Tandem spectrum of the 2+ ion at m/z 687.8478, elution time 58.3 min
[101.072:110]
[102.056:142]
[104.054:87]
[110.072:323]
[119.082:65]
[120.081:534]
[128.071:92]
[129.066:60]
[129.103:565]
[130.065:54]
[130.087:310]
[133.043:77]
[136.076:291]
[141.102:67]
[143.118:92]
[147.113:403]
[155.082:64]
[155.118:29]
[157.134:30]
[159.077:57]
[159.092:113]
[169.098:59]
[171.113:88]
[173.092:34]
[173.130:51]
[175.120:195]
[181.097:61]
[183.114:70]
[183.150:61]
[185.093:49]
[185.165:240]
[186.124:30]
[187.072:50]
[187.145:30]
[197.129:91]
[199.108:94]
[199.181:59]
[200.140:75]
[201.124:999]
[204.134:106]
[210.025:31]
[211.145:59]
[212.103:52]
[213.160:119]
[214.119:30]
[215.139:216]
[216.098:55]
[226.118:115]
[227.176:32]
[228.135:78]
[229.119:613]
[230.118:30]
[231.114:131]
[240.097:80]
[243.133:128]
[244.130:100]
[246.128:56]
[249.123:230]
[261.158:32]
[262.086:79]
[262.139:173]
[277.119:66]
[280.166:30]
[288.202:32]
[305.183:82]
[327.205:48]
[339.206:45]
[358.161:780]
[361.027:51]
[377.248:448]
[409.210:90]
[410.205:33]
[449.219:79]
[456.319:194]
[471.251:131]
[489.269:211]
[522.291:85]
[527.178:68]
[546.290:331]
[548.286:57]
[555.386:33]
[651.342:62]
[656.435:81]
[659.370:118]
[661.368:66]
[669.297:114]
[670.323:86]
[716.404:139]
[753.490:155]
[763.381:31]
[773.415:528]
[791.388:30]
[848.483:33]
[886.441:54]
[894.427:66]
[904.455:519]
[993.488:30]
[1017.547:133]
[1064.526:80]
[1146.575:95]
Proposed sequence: DIEIMGGLGPSTGK, high
Mods: none
Calculated monoisotopic mass: 1373.6861 Da
Mass error: -3.6 ppm
Bonds covered: 11 of 13
Precursor neutral mass: 1373.681 Da
Residues whose order the peaks leave open: D1-I2, P10-S11
Peak annotations: a2 (201.124) | b3 (358.161) | b2 (229.119) | y1-H2O (129.103) | y9 (773.415) | y10 (904.455) | y1 (147.113) | y6 (546.290) | y1-NH3 (130.087) | internal-IE-CO (215.139) | y5 (489.269) | Imm-E (102.056) | y8 (716.404) | y11 (1017.547) | b4 (471.251) | internal-IE (243.133) | y7 (659.370) | y2 (204.134) | y12 (1146.575) | internal-GL-CO (143.118) | internal-GL (171.113) | Imm-M (104.054) | y3 (305.183) | internal-GGL (228.135) | internal-GP (155.082) | internal-TG (159.077) | b9 (886.441) | internal-PS (185.093) | y2-H2O (186.124)

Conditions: The sample analysed here came from Homo sapiens. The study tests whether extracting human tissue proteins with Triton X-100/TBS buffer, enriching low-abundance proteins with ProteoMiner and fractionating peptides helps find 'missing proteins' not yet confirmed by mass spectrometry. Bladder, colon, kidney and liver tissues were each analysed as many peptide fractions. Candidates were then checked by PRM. The sample: material: liver tissue; method: LC-MS/MS, Q Exactive HF. Fragmentation: HCD.